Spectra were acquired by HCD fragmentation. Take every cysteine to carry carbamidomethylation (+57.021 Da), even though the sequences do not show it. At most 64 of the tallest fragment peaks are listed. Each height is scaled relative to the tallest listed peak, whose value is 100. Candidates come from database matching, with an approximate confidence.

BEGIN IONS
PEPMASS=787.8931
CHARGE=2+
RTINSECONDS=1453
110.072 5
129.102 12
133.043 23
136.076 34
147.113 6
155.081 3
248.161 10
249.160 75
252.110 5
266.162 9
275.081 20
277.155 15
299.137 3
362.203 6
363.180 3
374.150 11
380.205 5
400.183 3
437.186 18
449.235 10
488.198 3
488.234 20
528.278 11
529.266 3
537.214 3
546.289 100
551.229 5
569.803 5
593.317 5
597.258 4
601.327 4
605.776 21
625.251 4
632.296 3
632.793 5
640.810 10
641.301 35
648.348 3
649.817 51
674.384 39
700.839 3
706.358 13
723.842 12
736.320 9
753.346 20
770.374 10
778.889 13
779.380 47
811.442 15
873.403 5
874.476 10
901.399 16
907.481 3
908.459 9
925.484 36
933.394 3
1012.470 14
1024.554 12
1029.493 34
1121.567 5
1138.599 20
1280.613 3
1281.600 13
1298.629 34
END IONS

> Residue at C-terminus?
Lysine, written K.

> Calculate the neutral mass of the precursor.
Mass (neutral) 1573.772 Da, computed as (m/z − 1.00728) × 2.

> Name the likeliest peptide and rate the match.
YICNVNHKPSNTK
Conf.: firm, 99%
Next best: none

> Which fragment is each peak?
y1 (147.113) | y2 (248.161) | y3 (362.203) | y4 (449.235) | y5 (546.289) | y6 (674.384) | y7 (811.442) | y8 (925.484) | y9 (1024.554) | y10 (1138.599) | y10(2+) (569.803) | y11 (1298.629) | y11(2+) (649.817) | y12(2+) (706.358) | b2 (277.155) | b3 (437.186) | b4 (551.229) | b7 (901.399) | b8 (1029.493) | y1-H2O (129.102) | y5-H2O (528.278) | y5-NH3 (529.266) | y8-H2O (907.481) | y8-NH3 (908.459) | y10-NH3 (1121.567) | y11-H2O (1280.613) | y11-NH3 (1281.600) | y11-H2O(2+) (640.810) | y11-NH3(2+) (641.301) | b8-NH3 (1012.470) | a2 (249.160) | a7 (873.403) | precursor-H2O(2+) (778.889) | precursor-NH3(2+) (779.380) | int. NH (252.110) | int. HK (266.162) | int. CN (275.081) | int. PSN (299.137) | int. CNV (374.150) | int. NHK (380.205) | int. PSNT (400.183) | H immonium (110.072) | C(cam) immonium (133.043) | Y immonium (136.076)

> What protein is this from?
Immunoglobulin gamma-1 heavy chain (P0DOX5), residues 200 to 212 (not unique: other genes encoding it, 1).

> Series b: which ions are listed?
b2, b3, b4, b7 and b8.

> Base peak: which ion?
m/z 546.289 is due to y5, that is, the last 5 residues (PSNTK), charge 1+.

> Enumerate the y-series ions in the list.
y1, y2, y3, y4, y5, y6, y7, y8, y9, y10, y11 and y12.